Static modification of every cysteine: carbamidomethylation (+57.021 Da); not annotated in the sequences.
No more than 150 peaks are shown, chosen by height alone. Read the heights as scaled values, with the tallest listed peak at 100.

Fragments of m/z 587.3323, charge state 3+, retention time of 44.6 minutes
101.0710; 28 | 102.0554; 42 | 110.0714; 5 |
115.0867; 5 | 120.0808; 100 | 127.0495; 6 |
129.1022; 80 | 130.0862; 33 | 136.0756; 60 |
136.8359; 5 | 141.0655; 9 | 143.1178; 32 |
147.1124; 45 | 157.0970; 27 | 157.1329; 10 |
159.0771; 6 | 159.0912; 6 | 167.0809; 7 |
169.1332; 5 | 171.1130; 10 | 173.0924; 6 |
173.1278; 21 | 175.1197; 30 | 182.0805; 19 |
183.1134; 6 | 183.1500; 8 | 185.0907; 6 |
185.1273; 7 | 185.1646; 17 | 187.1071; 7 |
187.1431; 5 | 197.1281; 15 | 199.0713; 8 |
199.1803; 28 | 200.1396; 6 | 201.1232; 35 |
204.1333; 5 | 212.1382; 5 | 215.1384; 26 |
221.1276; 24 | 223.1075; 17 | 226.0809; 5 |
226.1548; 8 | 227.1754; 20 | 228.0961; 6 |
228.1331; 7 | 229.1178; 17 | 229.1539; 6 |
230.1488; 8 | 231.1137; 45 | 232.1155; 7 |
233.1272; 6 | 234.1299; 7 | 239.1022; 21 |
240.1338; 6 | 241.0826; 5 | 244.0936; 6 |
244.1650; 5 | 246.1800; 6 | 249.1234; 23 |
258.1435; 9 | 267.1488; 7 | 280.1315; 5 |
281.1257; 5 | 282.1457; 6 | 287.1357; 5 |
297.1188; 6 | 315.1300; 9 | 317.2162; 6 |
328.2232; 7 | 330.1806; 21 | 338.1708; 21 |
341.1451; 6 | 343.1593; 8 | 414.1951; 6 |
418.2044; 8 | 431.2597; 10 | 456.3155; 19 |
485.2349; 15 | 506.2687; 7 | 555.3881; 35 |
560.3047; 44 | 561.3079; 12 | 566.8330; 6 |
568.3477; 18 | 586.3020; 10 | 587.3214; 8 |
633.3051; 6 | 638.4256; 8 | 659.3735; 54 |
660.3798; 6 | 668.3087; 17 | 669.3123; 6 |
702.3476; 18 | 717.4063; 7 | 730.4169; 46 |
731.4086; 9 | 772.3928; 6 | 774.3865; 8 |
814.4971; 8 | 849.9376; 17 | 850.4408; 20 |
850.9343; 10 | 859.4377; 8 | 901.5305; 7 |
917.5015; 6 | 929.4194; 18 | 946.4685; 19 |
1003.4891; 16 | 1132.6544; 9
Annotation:
| m/z | ion |
|---|---|
| 129.1022 | y1-H2O |
| 659.3735 | y6 |
| 730.4169 | y7 |
| 147.1124 | y1 |
| 560.3047 | y5 |
| 102.0554 | imm(E) |
| 555.3881 | b5 |
| 130.0862 | y1-NH3 |
| 946.4685 | y9 |
| 456.3155 | b4 |
| 1003.4891 | y10 |
| 561.3079 | y5 isotope |
| 431.2597 | y4 |
| 315.1300 | internal-ENA |
| 638.4256 | b6-H2O |
| 859.4377 | y8 |
| 343.1593 | internal-VEN |
| 230.1488 | b2 |
| 814.4971 | b8 |
| 328.2232 | internal-TLL |
| 901.5305 | b9 |
| 229.1539 | y2-NH3 |
| 317.2162 | y3 |
| 414.1951 | internal-AVEN |
| 246.1800 | y2 |
| 660.3798 | y6 isotope |
| 297.1188 | internal-ENA-H2O |
| 212.1382 | b2-H2O |
Sequences that fit:
1. KTLLVTTGSEAVENAVK | secure, 99%
Modifications: none | Chemical formula: C76H134N20O27 | Calculated monoisotopic mass: 1758.9727 Da | Precursor mass error: +1.3 ppm | Explained intensity: 33% | Bonds covered: 13 of 16 | Precursor neutral mass: 1758.975 Da | Stretches of unproven order: K1-T2

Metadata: enzyme=trypsin. These are HCD spectra acquired on Q Exactive.